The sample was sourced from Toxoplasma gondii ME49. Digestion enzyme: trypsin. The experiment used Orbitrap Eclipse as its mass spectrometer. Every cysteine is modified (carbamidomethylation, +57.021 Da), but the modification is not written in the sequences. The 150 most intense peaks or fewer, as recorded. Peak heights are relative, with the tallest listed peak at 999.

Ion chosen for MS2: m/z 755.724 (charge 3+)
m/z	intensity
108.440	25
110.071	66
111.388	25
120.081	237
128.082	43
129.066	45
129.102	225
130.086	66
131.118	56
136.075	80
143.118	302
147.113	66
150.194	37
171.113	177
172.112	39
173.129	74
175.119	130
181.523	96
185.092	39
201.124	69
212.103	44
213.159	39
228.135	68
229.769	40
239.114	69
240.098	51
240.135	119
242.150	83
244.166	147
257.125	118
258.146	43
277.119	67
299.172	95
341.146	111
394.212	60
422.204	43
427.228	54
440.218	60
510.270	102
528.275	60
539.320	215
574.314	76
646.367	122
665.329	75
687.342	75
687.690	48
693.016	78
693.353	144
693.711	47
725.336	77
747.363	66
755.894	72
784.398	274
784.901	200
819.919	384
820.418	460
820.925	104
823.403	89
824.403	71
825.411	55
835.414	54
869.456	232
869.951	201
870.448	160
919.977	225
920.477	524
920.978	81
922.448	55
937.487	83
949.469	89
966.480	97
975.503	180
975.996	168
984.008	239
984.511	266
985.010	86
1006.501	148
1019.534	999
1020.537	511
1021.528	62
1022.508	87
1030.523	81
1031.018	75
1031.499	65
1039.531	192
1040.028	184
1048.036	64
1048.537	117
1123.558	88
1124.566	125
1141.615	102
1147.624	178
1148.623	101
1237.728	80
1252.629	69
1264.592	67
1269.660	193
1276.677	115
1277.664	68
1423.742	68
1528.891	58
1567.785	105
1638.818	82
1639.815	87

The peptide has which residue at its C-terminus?
Arginine, written R.

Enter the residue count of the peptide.
Residue count: 20.

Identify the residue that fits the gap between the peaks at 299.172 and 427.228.
For a gap of 128.056, the match is glutamine (Q), with residue mass 128.059.

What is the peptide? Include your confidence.
AVQQTVAGSFEKPFEAWITR
Confidence in the match: near certain

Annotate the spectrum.
y1 = 175.119, y5 = 646.367, y8 = 1019.534, y8++ = 510.270, y9 = 1147.624, y9++ = 574.314, y10 = 1276.677, y11 = 1423.742, y13 = 1567.785, y13++ = 784.398, y14 = 1638.818, y14++ = 819.919, y15++ = 869.456, y16++ = 919.977, y17++ = 984.008, y18++ = 1048.036, b2 = 171.113, b3 = 299.172, b4 = 427.228, b5 = 528.275, y17-NH3++ = 975.503, y18-NH3++ = 1039.531, a2 = 143.118, internal AG = 129.066, internal TV-CO = 173.129, internal TV = 201.124, internal VQ = 228.135, internal EK-H2O = 240.135, internal QQ = 257.125, internal EK = 258.146, internal FE = 277.119, imm. F = 120.081, y13++ isotope = 784.901, y14++ isotope = 820.418, y14++ 2nd isotope = 820.925, y15++ isotope = 869.951, y15++ 2nd isotope = 870.448, y17-NH3++ isotope = 975.996, y17++ isotope = 984.511, y17++ 2nd isotope = 985.010, y8 isotope = 1020.537, y18-NH3++ isotope = 1040.028, y18++ isotope = 1048.537, y9 isotope = 1148.623, y14 isotope = 1639.815

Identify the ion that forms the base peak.
m/z 1019.534 = y8; the last 8 residues (PFEAWITR), charge 1+.

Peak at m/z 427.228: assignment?
mz=427.228; ion=b4; description=the first 4 residues (AVQQ), charge 1+